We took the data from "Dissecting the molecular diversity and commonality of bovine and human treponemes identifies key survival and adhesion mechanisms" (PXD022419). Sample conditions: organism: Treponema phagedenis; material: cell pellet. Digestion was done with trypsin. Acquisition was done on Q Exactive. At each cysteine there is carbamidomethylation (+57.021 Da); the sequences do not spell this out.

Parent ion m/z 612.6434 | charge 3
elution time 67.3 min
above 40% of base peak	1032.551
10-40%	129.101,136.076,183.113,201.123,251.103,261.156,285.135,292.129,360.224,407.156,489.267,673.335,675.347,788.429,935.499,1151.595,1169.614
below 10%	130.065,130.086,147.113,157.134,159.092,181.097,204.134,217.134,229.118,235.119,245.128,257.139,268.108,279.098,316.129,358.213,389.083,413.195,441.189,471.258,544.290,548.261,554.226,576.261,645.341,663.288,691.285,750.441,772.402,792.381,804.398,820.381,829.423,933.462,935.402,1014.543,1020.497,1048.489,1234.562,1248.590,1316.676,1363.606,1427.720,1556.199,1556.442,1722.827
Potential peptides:
1. LDYQFHPFIWEVGGK	0.99
Theoretical neutral mass: 1834.9043 Da | Error: +2.2 ppm | From protein: L-ascorbate 6-phosphate lactonase (ulaG, A0A0B7GSZ2) | Residues: 319-333 | Measured neutral mass: 1834.908 Da
Marked peaks: 1032.551: y9, 675.347: y6, 261.156: y3, 136.076: immonium Y, 360.224: y4, 1169.614: y10, 673.335: internal PFIWE, 201.123: a2, 788.429: y7, 1151.595: y10-H2O, 292.129: internal YQ, 285.135: internal FH, 407.156: internal DYQ, 935.499: y8, 129.101: y1-H2O, 489.267: y5, 251.103: internal DY-CO, 1048.489: b8, 772.402: internal PFIWEV, 245.128: internal PF, 204.134: y2, 358.213: internal PFI, 1722.827: y14, 229.118: b2, 1316.676: y11, 159.092: immonium W, 257.139: internal FH-CO, 147.113: y1, 1427.720: y12-NH3, 217.134: internal PF-CO, 576.261: internal YQFH, 130.086: y1-NH3, 804.398: y13 2+, 279.098: internal DY, 471.258: y5-H2O, 1020.497: a8, 413.195: internal QFH, 554.226: internal DYQF, 235.119: internal HP, 316.129: internal WE, 544.290: internal PFIW, 1014.543: y9-H2O